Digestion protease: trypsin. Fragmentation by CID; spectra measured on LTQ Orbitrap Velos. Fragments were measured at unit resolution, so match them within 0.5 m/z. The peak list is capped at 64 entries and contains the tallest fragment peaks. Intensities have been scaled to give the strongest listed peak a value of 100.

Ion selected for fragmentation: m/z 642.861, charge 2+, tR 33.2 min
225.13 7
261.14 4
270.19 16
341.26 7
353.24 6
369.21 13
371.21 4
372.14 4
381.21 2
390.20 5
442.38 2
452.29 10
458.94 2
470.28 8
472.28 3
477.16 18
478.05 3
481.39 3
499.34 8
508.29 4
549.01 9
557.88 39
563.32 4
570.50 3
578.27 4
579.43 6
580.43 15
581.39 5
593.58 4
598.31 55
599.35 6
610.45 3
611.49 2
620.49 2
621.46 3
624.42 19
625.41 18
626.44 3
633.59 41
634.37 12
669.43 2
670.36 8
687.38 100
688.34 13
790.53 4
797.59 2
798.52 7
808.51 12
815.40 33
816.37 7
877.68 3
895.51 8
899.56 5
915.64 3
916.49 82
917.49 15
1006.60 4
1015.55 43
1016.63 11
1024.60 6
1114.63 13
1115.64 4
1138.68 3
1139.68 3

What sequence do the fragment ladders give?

At charge 2+, a precursor m/z of 642.861 gives a neutral mass of 1283.707 Da.

y series | from C-terminus | start H2O + H+ (19.018):
y2 261.14: +242.12 = a gap that could be E + L/I, or K/Q + N
y3 390.20: +129.06 = E
y4 477.16: +86.96 = S
y6 687.38: +210.22 = a gap that could be L/I + P
y7 815.40: +128.02 = K/Q
y8 916.49: +101.09 = T
y9 1015.55: +99.06 = V
y10 1114.63: +99.08 = V
What remains between the final y ion and the whole peptide (MH+)? 170.08 = a gap that could be A + V, or G + L/I

Starting from a proton (1.007), the b series reads from the N-terminus:
b? 270.19: +269.18 = a gap that could be L/I + R
b? 369.21: +99.02 = V
b? 470.28: +101.07 = T
b? 598.31: +128.03 = K/Q
b? 808.51: +210.20 = a gap that could be L/I + P
b? 895.51: +87.00 = S
b? 1024.60: +129.09 = E
b? 1138.68: +114.08 = N
Final b -> MH+ less water: 128.02 = K/Q

Combined: [gap 170.08]VVT(K/Q)[gap 210.20]SEN(K/Q). These steps give only the mass of each gap.

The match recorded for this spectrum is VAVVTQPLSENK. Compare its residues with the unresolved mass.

170.08 = VA (calculated 170.106)
210.20 = PL (calculated 210.137)
Its calculated mass is 1283.709 Da, and the precursor gives 1283.707.

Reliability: 99%
Peak labels:
ion	m/z
y_2	261.14
b_3	270.19
a_4	341.26
b_4	369.21
y_3	390.20
a_5	442.38
b_5-18	452.29
b_5	470.28
y_4	477.16
y_4 isotope	478.05
y_9^2	508.29
y_10-18^2	549.01
y_10^2	557.88
b_6-18	580.43
b_6	598.31
b_6 isotope	599.35
precursor-18^2	633.59
y_6-18	669.43
y_6-17	670.36
y_6	687.38
y_6 isotope	688.34
b_8-18	790.53
b_8	808.51
y_7	815.40
y_7 isotope	816.37
b_9	895.51
y_8	916.49
y_8 isotope	917.49
b_10-18	1006.60
y_9	1015.55
y_9 isotope	1016.63
b_10	1024.60
y_10	1114.63
y_10 isotope	1115.64
b_11	1138.68